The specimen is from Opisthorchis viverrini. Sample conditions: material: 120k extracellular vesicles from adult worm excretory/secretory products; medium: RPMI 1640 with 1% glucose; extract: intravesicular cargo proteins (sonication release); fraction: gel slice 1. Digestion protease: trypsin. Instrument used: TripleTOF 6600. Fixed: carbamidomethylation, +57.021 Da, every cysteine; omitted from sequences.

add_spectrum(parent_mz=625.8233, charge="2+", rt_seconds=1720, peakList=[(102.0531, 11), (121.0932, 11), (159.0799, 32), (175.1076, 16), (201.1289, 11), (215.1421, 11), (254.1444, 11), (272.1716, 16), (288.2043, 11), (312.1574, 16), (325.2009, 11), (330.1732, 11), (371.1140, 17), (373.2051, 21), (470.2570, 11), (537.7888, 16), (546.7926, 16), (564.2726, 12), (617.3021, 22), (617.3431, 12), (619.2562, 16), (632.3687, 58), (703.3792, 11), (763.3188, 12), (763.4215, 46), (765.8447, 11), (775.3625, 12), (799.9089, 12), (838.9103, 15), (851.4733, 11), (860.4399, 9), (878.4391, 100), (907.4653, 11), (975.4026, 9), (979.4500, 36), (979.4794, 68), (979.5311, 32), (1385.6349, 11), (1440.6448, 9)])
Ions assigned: y2 +LR 288.2043; y6 632.3687; y7 +M 763.4215; y8 +D 878.4391; y9 +T 979.4794; y10^2 +L 546.7926; b2 +SA 159.0799; b4 +LT 373.2051; b6 +DM 619.2562; b8 +GS 763.3188; y8-18 860.4399; y10-18^2 537.7888; b3-18 254.1444; p-17^2 617.3021; int(LT) 215.1421
Best hit: SALTDMGSSILR
Match probability: 0.99
Elemental formula: C51H91N15O19S; Calculated monoisotopic mass: 1249.6336 Da; Mass error: -1.3 ppm; Intensity explained: 58%; Source protein: SSD domain-containing protein (T265_09470, A0A074Z5P5); Location: 1302-1313; Species: Opisthorchis viverrini; Measured neutral mass: 1249.632 Da